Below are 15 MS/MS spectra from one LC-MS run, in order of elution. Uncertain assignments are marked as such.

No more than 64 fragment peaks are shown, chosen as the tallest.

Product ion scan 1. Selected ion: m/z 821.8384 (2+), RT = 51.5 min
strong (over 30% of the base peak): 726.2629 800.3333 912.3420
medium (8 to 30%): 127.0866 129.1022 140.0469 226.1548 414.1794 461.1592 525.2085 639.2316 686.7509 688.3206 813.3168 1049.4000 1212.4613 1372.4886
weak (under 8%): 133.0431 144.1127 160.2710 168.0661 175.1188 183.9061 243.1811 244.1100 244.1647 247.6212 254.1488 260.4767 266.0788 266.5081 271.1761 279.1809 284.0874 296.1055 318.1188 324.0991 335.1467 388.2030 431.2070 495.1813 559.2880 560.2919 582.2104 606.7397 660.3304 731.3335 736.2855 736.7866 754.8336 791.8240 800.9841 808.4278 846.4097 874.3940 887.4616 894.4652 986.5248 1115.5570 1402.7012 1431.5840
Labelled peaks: 175.12 (y1 +R) | 335.15 (y2 +C[Carbamidomethyl]) | 495.18 (y3 +C[Carbamidomethyl]) | 582.21 (y4 +S) | 639.23 (y5 +G) | 726.26 (y6 +S) | 912.34 (y7 +W) | 1049.40 (y8 +H) | 525.21 (y8(2+)) | 1212.46 (y9 +Y) | 606.74 (y9(2+)) | 1372.49 (y10 +C[Carbamidomethyl]) | 686.75 (y10(2+)) | 736.29 (y11(2+) +V) | 271.18 (b2 +[Carbamyl]-KV) | 431.21 (b3 +C[Carbamidomethyl]) | 731.33 (b5 +YH) | 318.12 (y2-NH3) | 254.15 (b2-NH3) | 414.18 (b3-NH3) | 144.11 (a1) | 243.18 (a2) | 813.32 (precursor-NH3(2+)) | 296.11 (int(C[Carbamidomethyl]Y-CO)) | 324.10 (int(C[Carbamidomethyl]Y)) | 461.16 (int(C[Carbamidomethyl]YH)) | 133.04 (imm(C(cam))) | 736.79 (y11(2+) isotope)
Putative peptide: [Carbamyl]-KVC[Carbamidomethyl]YHWSGSC[Carbamidomethyl]C[Carbamidomethyl]R, probability 0.70; alternatively K[Carbamyl]VC[Carbamidomethyl]YHWSGSC[Carbamidomethyl]C[Carbamidomethyl]R, probability 0.15; alternatively none of these, probability 0.15
Localization is not certain.
Precursor neutral mass: 1641.662 Da

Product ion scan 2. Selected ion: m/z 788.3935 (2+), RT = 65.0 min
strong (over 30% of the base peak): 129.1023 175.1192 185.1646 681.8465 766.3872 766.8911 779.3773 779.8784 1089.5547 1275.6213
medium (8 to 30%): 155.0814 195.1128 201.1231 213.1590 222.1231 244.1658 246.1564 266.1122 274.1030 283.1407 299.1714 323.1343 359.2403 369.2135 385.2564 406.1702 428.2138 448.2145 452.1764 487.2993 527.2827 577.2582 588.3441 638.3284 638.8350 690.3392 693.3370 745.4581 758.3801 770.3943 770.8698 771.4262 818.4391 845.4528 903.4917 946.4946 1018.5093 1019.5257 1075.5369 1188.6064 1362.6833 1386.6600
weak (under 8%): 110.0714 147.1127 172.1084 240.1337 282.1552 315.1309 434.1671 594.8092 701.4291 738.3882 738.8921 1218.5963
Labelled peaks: 147.11 (y1 +K) | 244.17 (y2 +P) | 845.45 (y8) | 1188.61 (y11 +DVE) | 274.10 (b3 +SAD) | 129.10 (y1-H2O) | 779.38 (precursor-NH3(2+)) | 779.88 (precursor-NH3(2+) isotope)
Putative peptide: SADIDVEGPDFKGPK isolated at M+1, probability 0.35; alternatively none of these, probability 0.65
Precursor neutral mass: 1574.772 Da (M+1 peak)

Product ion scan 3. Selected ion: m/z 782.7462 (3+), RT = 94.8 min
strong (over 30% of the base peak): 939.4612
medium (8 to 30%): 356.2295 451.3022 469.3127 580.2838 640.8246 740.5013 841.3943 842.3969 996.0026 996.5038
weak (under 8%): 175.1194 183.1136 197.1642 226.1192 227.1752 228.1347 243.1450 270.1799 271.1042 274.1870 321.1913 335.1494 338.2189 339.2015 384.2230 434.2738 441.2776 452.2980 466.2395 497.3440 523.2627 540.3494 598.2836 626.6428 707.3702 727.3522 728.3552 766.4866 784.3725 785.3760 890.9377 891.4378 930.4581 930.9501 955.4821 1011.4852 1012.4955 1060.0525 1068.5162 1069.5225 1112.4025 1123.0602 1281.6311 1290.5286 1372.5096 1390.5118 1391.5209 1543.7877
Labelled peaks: 175.12 (y1 +R) | 335.15 (y2 +C[Carbamidomethyl]) | 640.82 (y10(2+)) | 890.94 (y15(2+)) | 939.46 (y16(2+) +P) | 996.00 (y17(2+) +L) | 1060.05 (y18(2+) +K) | 228.13 (b2 +IN) | 356.23 (b3 +K) | 469.31 (b4 +L) | 930.46 (y16-H2O(2+)) | 930.95 (y16-NH3(2+)) | 338.22 (b3-H2O) | 339.20 (b3-NH3) | 451.30 (b4-H2O) | 243.15 (int(NK)) | 598.28 (int(PGSLQD)) | 891.44 (y15(2+) isotope) | 996.50 (y17(2+) isotope)
Putative peptide: INKLPGSLQDIRELAYAEC[Carbamidomethyl]R, probability 0.40; alternatively none of these, probability 0.60
Precursor neutral mass: 2345.217 Da

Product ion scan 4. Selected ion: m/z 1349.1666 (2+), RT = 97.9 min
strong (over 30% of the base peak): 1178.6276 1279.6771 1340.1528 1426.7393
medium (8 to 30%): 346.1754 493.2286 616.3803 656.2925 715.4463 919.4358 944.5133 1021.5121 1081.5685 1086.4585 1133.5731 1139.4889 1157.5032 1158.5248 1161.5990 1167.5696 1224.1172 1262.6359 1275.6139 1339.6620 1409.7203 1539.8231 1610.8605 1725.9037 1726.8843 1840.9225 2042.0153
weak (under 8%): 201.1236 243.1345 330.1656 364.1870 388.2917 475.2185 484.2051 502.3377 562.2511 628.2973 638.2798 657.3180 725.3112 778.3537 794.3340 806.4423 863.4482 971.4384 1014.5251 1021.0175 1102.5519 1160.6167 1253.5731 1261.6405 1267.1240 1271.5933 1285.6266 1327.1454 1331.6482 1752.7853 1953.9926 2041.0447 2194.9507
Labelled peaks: 388.29 (y3 +KLK) | 502.34 (y4 +N) | 616.38 (y5 +N) | 715.45 (y6 +V) | 944.51 (y8 +ND) | 1081.57 (y9 +H) | 1178.63 (y10 +P) | 1279.68 (y11 +T) | 1426.74 (y12 +F) | 1539.82 (y13 +I) | 1610.86 (y14 +A) | 1725.90 (y15 +D) | 863.45 (y15(2+)) | 1840.92 (y16 +D) | 1953.99 (y17 +L) | 2041.04 (y18 +S) | 1021.02 (y18(2+)) | 1102.55 (y19(2+) +Y) | 1267.12 (y22(2+) +SLE) | 364.19 (b3 +YSL) | 493.23 (b4 +E) | 656.29 (b5 +Y) | 971.44 (b8 +SLD) | 1086.46 (b9 +D) | 1157.50 (b10 +A) | 1752.79 (b15) | 1275.61 (b22(2+)) | 1160.62 (y10-H2O) | 1161.60 (y10-NH3) | 1262.64 (y11-NH3) | 1409.72 (y12-NH3) | 346.18 (b3-H2O) | 475.22 (b4-H2O) | 638.28 (b5-H2O) | 725.31 (b6-H2O) | 1139.49 (b10-H2O) | 628.30 (a5) | 1339.66 (precursor-H2O(2+)) | 1340.15 (precursor-NH3(2+)) | 201.12 (int(SL)) | 243.13 (int(LE)) | 330.17 (int(SLE)) | 1021.51 (y18(2+) isotope)
Putative peptide: YSLEYSLDDAIFTPHNDVNNKLK isolated at M+1, probability 0.99
Calculated mass: 2695.3130 Da | Precursor neutral mass: 2696.319 Da (M+1 peak)

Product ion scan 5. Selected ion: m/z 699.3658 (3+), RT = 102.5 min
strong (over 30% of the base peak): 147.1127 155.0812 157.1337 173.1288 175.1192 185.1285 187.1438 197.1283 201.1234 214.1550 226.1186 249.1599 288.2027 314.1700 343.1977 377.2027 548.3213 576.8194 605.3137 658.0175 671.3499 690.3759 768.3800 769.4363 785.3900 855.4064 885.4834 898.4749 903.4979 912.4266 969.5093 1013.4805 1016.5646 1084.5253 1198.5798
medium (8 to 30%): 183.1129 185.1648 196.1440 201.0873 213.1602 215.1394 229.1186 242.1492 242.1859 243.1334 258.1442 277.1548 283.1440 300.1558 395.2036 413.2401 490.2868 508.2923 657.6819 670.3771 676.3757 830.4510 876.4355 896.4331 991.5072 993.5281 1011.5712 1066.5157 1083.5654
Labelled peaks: 147.11 (y1 +K) | 377.20 (y3 +TE) | 490.29 (y4 +L) | 605.31 (y5 +D) | 768.38 (y6 +Y) | 855.41 (y7 +S) | 912.43 (y8 +G) | 1013.48 (y9 +T) | 1084.53 (y10 +A) | 785.39 (y14(2+)) | 991.51 (y18(2+)) | 185.13 (b2 +LA) | 314.17 (b3 +E) | 413.24 (b4 +V) | 769.44 (b7 +LKD) | 1011.57 (b9 +IE) | 258.14 (y2-H2O) | 1066.52 (y10-H2O) | 157.13 (a2) | 300.16 (int(AEV))
Putative peptide: LAEVLKDIEATGSYDLTEK isolated at M+1, probability 0.99
Calculated mass: 2094.0732 Da | Source protein: Nitric oxide synthase (NEMVEDRAFT_v1g110599, A7SA75) | Residues: 110-128 | Species: Nematostella vectensis | Precursor neutral mass: 2095.076 Da (M+1 peak)

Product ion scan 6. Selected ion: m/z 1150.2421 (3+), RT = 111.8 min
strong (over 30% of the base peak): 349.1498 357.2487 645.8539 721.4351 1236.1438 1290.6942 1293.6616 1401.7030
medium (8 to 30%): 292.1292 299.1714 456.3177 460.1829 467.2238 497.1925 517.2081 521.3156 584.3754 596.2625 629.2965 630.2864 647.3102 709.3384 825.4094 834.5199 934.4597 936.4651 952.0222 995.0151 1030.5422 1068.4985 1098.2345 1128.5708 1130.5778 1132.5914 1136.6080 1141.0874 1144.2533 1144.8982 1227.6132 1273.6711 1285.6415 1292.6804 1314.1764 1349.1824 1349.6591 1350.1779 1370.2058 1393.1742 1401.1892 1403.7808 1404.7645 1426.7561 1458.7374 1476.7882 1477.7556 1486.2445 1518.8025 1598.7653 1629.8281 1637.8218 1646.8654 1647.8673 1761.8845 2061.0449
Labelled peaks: 357.25 (y3 +PIK) | 456.32 (y4 +V) | 584.38 (y5 +Q) | 721.44 (y6 +H) | 834.52 (y7 +I) | 1290.69 (y11) | 645.85 (y11(2+)) | 1403.78 (y12 +L) | 1518.80 (y13 +D) | 1646.87 (y14 +Q) | 1761.88 (y15 +D) | 995.02 (y17(2+) +NL) | 1030.54 (y18(2+) +A) | 1130.58 (y20(2+) +SL) | 1236.14 (y22(2+) +PN) | 1293.66 (y23(2+) +D) | 1401.19 (y25(2+) +SQ) | 1486.24 (y27(2+) +GL) | 349.15 (b3 +GQY) | 647.31 (b6 +QGL) | 1273.67 (y11-NH3) | 1629.83 (y14-NH3) | 1227.61 (y22-NH3(2+)) | 1349.18 (y24-NH3(2+)) | 1477.76 (y27-NH3(2+)) | 460.18 (b4-NH3) | 517.21 (b5-NH3) | 629.30 (b6-H2O) | 630.29 (b6-NH3) | 292.13 (int(QY)) | 299.17 (int(QGL)) | 1401.70 (y25(2+) isotope) | 1647.87 (y14 isotope)
Putative peptide: GQYQGLSQDPNSLANLDQDLPNNMIHQVPIK isolated at M+1, probability 0.99
Calculated mass: 3446.6889 Da | Precursor neutral mass: 3447.704 Da (M+1 peak)

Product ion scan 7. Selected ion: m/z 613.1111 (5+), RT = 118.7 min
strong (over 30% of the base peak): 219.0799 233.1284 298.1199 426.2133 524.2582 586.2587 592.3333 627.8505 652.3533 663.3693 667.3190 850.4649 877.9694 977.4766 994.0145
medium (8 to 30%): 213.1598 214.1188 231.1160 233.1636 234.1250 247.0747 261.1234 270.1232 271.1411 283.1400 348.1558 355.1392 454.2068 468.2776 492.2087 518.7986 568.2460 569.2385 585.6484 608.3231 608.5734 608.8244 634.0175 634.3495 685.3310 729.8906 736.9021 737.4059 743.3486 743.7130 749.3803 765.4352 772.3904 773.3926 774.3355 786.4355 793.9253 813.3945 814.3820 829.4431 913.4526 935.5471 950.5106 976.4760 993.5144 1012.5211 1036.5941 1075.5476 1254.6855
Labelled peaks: 524.26 (y4) | 652.35 (y5 +K) | 765.44 (y6 +L) | 935.55 (y8 +GL) | 468.28 (y8(2+)) | 1036.59 (y9 +T) | 518.80 (y9(2+)) | 592.33 (y10(2+) +F) | 1254.69 (y11 +A) | 627.85 (y11(2+)) | 663.37 (y12(2+) +A) | 736.90 (y13(2+) +F) | 793.93 (y14(2+) +N) | 829.44 (y15(2+) +A) | 877.97 (y16(2+) +P) | 585.65 (y16(3+)) | 993.51 (y19(2+) +SGS) | 749.38 (y21(3+) +PY) | 586.26 (b5) | 685.33 (b6 +V) | 813.39 (b7 +Q) | 298.12 (b2-H2O) | 355.14 (b3-H2O) | 454.21 (b4-H2O) | 568.25 (b5-H2O) | 569.24 (b5-NH3) | 667.32 (b6-H2O) | 214.12 (int(VN)) | 233.13 (int(PY-CO)) | 261.12 (int(PY)) | 271.14 (int(GVN)) | 283.14 (int(PAN)) | 348.16 (int(PYS)) | 492.21 (int(PYSGS)) | 737.41 (y13(2+) isotope) | 994.01 (y19(2+) isotope)
Putative peptide: EWGVNVQPYSGSPANFAAFTGLLKPHDR isolated at M+3, probability 0.99
Calculated mass: 3057.5097 Da | Source protein: glycine hydroxymethyltransferase (NEMVEDRAFT_v1g184037, A7S060) | Residues: 123-150 | Species: Nematostella vectensis | Precursor neutral mass: 3060.519 Da (M+3 peak)

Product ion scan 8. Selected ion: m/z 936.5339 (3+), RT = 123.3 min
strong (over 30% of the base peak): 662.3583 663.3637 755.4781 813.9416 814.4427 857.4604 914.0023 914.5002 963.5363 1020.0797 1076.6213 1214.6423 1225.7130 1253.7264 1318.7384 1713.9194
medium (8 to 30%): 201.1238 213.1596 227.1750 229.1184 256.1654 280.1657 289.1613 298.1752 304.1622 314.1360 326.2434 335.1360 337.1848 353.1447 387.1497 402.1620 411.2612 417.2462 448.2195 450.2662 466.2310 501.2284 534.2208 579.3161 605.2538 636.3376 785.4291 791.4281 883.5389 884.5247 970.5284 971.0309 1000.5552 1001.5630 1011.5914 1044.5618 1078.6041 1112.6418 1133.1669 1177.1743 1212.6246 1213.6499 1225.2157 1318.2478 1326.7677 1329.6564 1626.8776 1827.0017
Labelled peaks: 304.16 (y2 +ER) | 417.25 (y3 +L) | 755.48 (y6 +PLK) | 883.54 (y7 +Q) | 1011.59 (y8 +Q) | 1112.64 (y9 +T) | 1225.71 (y10 +L) | 1326.77 (y11 +T) | 785.43 (y14(2+) +GGE) | 1626.88 (y15 +G) | 813.94 (y15(2+)) | 1713.92 (y16 +S) | 857.46 (y16(2+)) | 1827.00 (y17 +I) | 914.00 (y17(2+)) | 963.54 (y18(2+) +V) | 1020.08 (y19(2+) +I) | 1076.62 (y20(2+) +L) | 1133.17 (y21(2+) +I) | 1225.22 (y23(2+) +PS) | 1253.73 (y24(2+) +G) | 1318.25 (y25(2+) +E) | 636.34 (b7-H2O) | 201.12 (int(SI)) | 213.16 (int(IV)) | 227.18 (int(IL)) | 229.12 (int(VE)) | 280.17 (int(PSI-H2O)) | 298.18 (int(PSI)) | 326.24 (int(LIV)) | 411.26 (int(PSIL)) | 814.44 (y15(2+) isotope) | 914.50 (y17(2+) isotope) | 1318.74 (y25(2+) isotope)
Putative peptide: AVEGPSILIVISGGGETLTQQPLKLER isolated at M+2, probability 0.99
Calculated mass: 2804.5648 Da | Source protein: Mannose-6-phosphate isomerase (NEMVEDRAFT_v1g169651, A7SEE9) | Residues: 309-335 | Species: Nematostella vectensis | Precursor neutral mass: 2806.580 Da (M+2 peak)

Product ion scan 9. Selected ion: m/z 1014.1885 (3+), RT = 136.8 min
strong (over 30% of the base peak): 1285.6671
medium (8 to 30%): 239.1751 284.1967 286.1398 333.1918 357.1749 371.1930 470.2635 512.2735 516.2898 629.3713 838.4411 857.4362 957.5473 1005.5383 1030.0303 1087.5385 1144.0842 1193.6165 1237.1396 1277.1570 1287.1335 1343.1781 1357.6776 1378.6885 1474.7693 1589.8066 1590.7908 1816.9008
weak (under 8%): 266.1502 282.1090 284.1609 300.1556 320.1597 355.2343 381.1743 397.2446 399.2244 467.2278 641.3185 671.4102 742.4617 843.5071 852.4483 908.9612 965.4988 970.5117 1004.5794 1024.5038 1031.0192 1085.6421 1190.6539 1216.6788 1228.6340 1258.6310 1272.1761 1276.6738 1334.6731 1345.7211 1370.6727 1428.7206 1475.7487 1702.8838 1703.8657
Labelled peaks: 516.29 (y4) | 629.37 (y5 +L) | 742.46 (y6 +L) | 843.51 (y7 +T) | 957.55 (y8 +N) | 1085.64 (y9 +K) | 1216.68 (y10 +M) | 1345.72 (y11 +E) | 1474.77 (y12 +E) | 1589.81 (y13 +D) | 1702.88 (y14 +L) | 1428.72 (y25(2+)) | 284.20 (b3 +LAV) | 355.23 (b4 +A) | 470.26 (b5 +D) | 1228.63 (y21-H2O(2+)) | 1277.16 (y22-H2O(2+)) | 1334.67 (y23-H2O(2+)) | 1370.67 (y24-NH3(2+)) | 286.14 (int(VAD)) | 357.17 (int(AVAD))
Putative peptide: LAVADPS[Formyl]VLDELSLDEEMKNTLLNNIR, probability 0.40; alternatively LAVADPSVLDELS[Formyl]LDEEMKNTLLNNIR, probability 0.40; alternatively none of these, probability 0.20
Localization is not certain.
Precursor neutral mass: 3039.544 Da

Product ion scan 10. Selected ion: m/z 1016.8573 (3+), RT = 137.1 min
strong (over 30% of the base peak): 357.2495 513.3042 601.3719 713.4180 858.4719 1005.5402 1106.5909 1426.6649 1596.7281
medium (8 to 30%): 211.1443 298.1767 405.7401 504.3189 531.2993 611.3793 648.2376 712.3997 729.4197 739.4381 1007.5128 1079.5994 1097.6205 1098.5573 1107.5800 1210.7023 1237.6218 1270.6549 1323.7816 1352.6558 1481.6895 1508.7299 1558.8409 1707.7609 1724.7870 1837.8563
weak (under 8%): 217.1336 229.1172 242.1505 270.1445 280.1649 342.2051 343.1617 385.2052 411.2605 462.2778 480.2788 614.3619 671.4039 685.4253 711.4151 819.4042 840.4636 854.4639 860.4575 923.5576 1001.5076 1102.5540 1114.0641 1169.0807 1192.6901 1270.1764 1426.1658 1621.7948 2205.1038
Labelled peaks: 357.25 (y3 +PLK) | 504.32 (y4 +F) | 601.37 (y5 +P) | 729.42 (y6 +Q) | 858.47 (y7 +E) | 1005.54 (y8 +F) | 1106.59 (y9 +T) | 1237.62 (y10 +M) | 1352.66 (y11 +D) | 1481.69 (y12 +E) | 1596.73 (y13 +D) | 1724.79 (y14 +Q) | 1837.86 (y15 +L) | 713.42 (b7) | 405.74 (b8(2+) +P) | 923.56 (b9 +L) | 462.28 (b9(2+)) | 1097.62 (b11 +SS) | 1210.70 (b12 +I) | 1323.78 (b13 +L) | 712.40 (y6-NH3) | 840.46 (y7-H2O) | 1707.76 (y14-NH3) | 1079.60 (b11-H2O) | 1192.69 (b12-H2O) | 685.43 (a7) | 211.14 (int(PL)) | 229.12 (int(LD)) | 242.15 (int(LQ)) | 280.16 (int(PLS-H2O)) | 298.18 (int(PLS)) | 385.21 (int(PLSS)) | 611.38 (int(PLSSIL))
Putative peptide: SIGKLDVPLSSILQDEDMTFEQPFPLK isolated at M+1, probability 0.99
Calculated mass: 3046.5573 Da | Source protein: Uncharacterized protein (NEMVEDRAFT_v1g247335, A7STM9) | Residues: 537-563 | Species: Nematostella vectensis | Precursor neutral mass: 3047.550 Da (M+1 peak)

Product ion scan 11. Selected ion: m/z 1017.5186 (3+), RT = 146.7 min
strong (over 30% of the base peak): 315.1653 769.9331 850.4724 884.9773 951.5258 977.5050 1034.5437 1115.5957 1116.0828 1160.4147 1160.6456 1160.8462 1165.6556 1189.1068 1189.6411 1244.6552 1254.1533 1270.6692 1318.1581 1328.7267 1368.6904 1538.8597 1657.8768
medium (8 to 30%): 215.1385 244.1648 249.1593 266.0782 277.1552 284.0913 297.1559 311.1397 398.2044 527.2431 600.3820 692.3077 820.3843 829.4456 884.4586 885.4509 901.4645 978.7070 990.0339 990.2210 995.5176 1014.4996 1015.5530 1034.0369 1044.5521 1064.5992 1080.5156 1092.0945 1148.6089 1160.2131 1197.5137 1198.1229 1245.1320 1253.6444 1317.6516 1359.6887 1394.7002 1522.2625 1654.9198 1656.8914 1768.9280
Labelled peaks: 244.16 (y2 +PK) | 600.38 (y5 +VTR) | 850.47 (y7 +SY) | 951.53 (y8 +T) | 1064.60 (y9 +I) | 1165.66 (y10 +T) | 1328.73 (y11 +Y) | 1538.86 (y13 +PI) | 769.93 (y13(2+)) | 884.46 (y15(2+) +ND) | 977.51 (y16(2+) +W) | 1034.04 (y17(2+) +L) | 1115.60 (y18(2+) +Y) | 1189.11 (y19(2+) +F) | 1317.65 (y21(2+) +EQ) | 315.17 (b3 +NSL) | 820.38 (b7) | 1148.61 (y10-NH3) | 1244.66 (y20-NH3(2+)) | 1359.69 (y22-NH3(2+)) | 297.16 (b3-H2O) | 398.20 (b4-H2O) | 527.24 (b5-H2O) | 1394.70 (b23-H2O(2+)) | 215.14 (int(LT)) | 249.16 (int(YL-CO)) | 277.16 (int(YL)) | 311.14 (int(FY)) | 1034.54 (y17(2+) isotope) | 1318.16 (y21(2+) isotope)
Putative peptide: NSLTEQFYLWNDPIYTITSYVTRPK isolated at M+1, probability 0.90; alternatively NSLTEQ[Deamidated]FYLWNDPIYTITSYVTRPK, probability 0.05
Either deamidation, or the instrument picked a heavier isotope.
Calculated mass: 3048.5233 Da | Source protein: Methyltransferase type 11 domain-containing protein (NEMVEDRAFT_v1g242449, A7S2R1) | Residues: 239-263 | Species: Nematostella vectensis | Precursor neutral mass: 3049.534 Da (M+1 peak)

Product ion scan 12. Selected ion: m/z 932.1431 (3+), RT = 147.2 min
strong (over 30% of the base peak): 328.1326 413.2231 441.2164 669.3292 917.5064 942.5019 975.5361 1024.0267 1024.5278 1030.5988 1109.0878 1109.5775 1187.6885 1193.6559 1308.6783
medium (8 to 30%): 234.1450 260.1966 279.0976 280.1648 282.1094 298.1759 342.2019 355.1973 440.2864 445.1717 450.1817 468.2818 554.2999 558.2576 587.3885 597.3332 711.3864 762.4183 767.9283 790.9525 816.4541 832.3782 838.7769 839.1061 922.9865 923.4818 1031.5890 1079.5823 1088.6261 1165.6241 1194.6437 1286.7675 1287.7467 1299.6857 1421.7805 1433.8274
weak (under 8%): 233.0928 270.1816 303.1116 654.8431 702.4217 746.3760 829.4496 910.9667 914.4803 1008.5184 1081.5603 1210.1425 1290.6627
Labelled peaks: 234.15 (y2 +SK) | 762.42 (y7) | 975.54 (y9 +GR) | 1088.63 (y10 +L) | 1187.69 (y11 +V) | 1286.77 (y12 +V) | 1433.83 (y13 +F) | 790.95 (y14(2+) +F) | 942.50 (y17(2+) +GMD) | 1024.03 (y18(2+) +Y) | 1109.09 (y20(2+) +GI) | 1165.62 (y21(2+) +I) | 838.78 (y23(3+) +PS) | 279.10 (b2 +YD) | 746.38 (b7) | 445.17 (b4-H2O) | 558.26 (b5-H2O) | 270.18 (int(VLG)) | 280.16 (int(PSI-H2O)) | 298.18 (int(PSI)) | 355.20 (int(PSIG)) | 468.28 (int(PSIGI)) | 839.11 (y23(3+) isotope) | 1024.53 (y18(2+) isotope)
Putative peptide: YDPSIGIYGMDFFVVLGRPGFNISK isolated at M+2, probability 0.99
Calculated mass: 2791.4044 Da | Source protein: Large ribosomal subunit protein uL5 (NEMVEDRAFT_v1g193684, A7SUJ1) | Residues: 108-132 | Species: Nematostella vectensis | Precursor neutral mass: 2793.407 Da (M+2 peak)

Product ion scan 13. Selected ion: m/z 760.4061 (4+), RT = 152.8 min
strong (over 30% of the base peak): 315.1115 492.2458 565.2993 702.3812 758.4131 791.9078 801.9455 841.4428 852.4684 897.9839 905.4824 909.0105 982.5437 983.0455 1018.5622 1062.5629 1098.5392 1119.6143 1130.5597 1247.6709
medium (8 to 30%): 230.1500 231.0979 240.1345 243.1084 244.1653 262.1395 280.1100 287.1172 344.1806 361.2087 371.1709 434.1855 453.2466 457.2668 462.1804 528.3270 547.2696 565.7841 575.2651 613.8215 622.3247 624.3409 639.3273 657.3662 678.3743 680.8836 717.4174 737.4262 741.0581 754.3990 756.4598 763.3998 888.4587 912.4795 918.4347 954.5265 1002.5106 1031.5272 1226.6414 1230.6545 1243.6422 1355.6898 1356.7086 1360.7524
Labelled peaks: 262.14 (y2 +DK) | 361.21 (y3 +V) | 565.30 (y5 +GF) | 678.37 (y6 +L) | 912.48 (y8 +SF) | 1098.54 (y10 +GE) | 1226.64 (y11 +K) | 613.82 (y11(2+)) | 1355.69 (y12 +E) | 763.40 (y14(2+) +GI) | 791.91 (y15(2+) +G) | 841.44 (y16(2+) +V) | 897.98 (y17(2+) +I) | 954.53 (y18(2+) +I) | 1018.56 (y19(2+) +Q) | 230.15 (b2 +TK) | 492.25 (b4 +FD) | 702.38 (b6 +PL) | 888.46 (b7 +W) | 1002.51 (b8 +N) | 1130.56 (b9 +Q) | 565.78 (b9(2+)) | 1243.64 (b10 +I) | 622.32 (b10(2+)) | 344.18 (y3-NH3) | 754.40 (y14-H2O(2+)) | 243.11 (int(NQ)) | 639.33 (int(PLWNQ))
Putative peptide: TKFDPLWNQIIVGGIEKGESFLGFVDK isolated at M+1, probability 0.99
Calculated mass: 3036.5961 Da | Source protein: Proteasome subunit beta (NEMVEDRAFT_v1g167347, A7S7D6) | Residues: 144-170 | Species: Nematostella vectensis | Precursor neutral mass: 3037.595 Da (M+1 peak)

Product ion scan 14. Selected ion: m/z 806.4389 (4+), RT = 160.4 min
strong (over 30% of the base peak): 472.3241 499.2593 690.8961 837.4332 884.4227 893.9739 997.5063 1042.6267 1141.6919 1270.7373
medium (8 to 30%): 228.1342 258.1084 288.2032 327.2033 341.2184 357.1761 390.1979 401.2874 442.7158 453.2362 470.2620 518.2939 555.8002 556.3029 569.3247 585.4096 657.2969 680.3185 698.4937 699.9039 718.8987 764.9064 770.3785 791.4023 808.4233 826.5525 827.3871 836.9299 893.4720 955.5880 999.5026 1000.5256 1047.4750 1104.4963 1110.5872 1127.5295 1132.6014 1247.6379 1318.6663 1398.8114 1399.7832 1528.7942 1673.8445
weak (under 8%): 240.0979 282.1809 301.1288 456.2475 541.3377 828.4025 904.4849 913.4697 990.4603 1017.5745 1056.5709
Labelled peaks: 390.20 (y3 +NEK) | 518.29 (y4 +K) | 791.40 (y6 +C[Carbamidomethyl]I) | 904.48 (y7 +L) | 1017.57 (y8 +L) | 1132.60 (y9 +D) | 1247.64 (y10 +D) | 1318.67 (y11 +A) | 1528.79 (y13 +PI) | 764.91 (y13(2+)) | 808.42 (y14(2+) +S) | 836.93 (y15(2+) +G) | 893.47 (y16(2+) +L) | 1056.57 (y19(2+) +LNV) | 301.13 (b2 +HY) | 657.30 (b5 +LDQ) | 770.38 (b6 +L) | 884.42 (b7 +N) | 442.72 (b7(2+)) | 997.51 (b8 +L) | 499.26 (b8(2+)) | 1110.59 (b9 +I) | 555.80 (b9(2+)) | 718.90 (b12(2+) +LNV) | 282.18 (int(PIA)) | 327.20 (int(LNV)) | 341.22 (int(LNL)) | 357.18 (int(LDQ)) | 470.26 (int(LDQL)) | 556.30 (b9(2+) isotope) | 837.43 (y15(2+) isotope) | 893.97 (y16(2+) isotope)
Putative peptide: HYLDQLNLILNVLGSPIADDLLC[Carbamidomethyl]IKNEK isolated at M+1, probability 0.99
Calculated mass: 3220.7166 Da | Source protein: Mitogen-activated protein kinase (NEMVEDRAFT_v1g116697, A7SFQ0) | Residues: 228-255 | Species: Nematostella vectensis | Precursor neutral mass: 3221.726 Da (M+1 peak)

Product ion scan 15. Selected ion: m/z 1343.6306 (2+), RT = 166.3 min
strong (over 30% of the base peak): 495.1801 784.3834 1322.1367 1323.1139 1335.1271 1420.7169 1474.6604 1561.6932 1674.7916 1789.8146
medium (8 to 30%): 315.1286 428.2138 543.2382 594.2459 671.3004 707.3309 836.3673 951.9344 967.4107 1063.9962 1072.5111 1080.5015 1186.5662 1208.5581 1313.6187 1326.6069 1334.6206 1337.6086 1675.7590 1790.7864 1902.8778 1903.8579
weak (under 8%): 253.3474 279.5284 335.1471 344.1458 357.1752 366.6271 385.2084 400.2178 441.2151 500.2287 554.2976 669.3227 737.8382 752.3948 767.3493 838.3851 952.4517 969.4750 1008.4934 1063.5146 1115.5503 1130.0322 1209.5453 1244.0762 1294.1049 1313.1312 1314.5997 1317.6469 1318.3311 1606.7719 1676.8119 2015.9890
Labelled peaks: 335.15 (y2 +C[Carbamidomethyl]R) | 495.18 (y3 +C[Carbamidomethyl]) | 594.25 (y4 +V) | 707.33 (y5 +L) | 836.37 (y6 +E) | 967.41 (y7 +M) | 1080.50 (y8 +L) | 1208.56 (y9 +Q) | 1337.61 (y10 +E) | 1474.66 (y11 +H) | 737.84 (y11(2+)) | 1561.69 (y12 +S) | 1674.79 (y13 +L) | 1789.81 (y14 +D) | 1902.88 (y15 +L) | 951.93 (y15(2+)) | 2015.99 (y16 +L) | 1008.49 (y16(2+)) | 1072.51 (y17(2+) +Q) | 1130.03 (y18(2+) +D) | 1186.57 (y19(2+) +L) | 1244.08 (y20(2+) +D) | 315.13 (b3 +[Carbamyl]-GVD) | 428.21 (b4 +L) | 543.24 (b5 +D) | 671.30 (b6 +Q) | 784.38 (b7 +L) | 1606.77 (b14) | 1063.51 (y17-H2O(2+)) | 1064.00 (y17-NH3(2+)) | 767.35 (b7-NH3) | 400.22 (a4) | 1334.62 (precursor-H2O(2+)) | 1335.13 (precursor-NH3(2+)) | 344.15 (int(DLD)) | 357.18 (int(LDQ))
Putative peptide: [Carbamyl]-GVDLDQLLDLSHEQLMELVC[Carbamidomethyl]C[Carbamidomethyl]R, probability 0.85; alternatively none of these, probability 0.15
Calculated mass: 2685.2561 Da | Precursor mass error: -3.5 ppm | Source protein: 40S ribosomal protein S15 (NEMVEDRAFT_v1g181408, A7RS93) | Residues: 23-44 | Species: Nematostella vectensis | Precursor neutral mass: 2685.247 Da

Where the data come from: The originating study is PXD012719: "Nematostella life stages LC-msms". The specimen is from Nematostella vectensis. Proteins were digested with trypsin. Fragmentation was carried out by HCD, with Q Exactive as the instrument.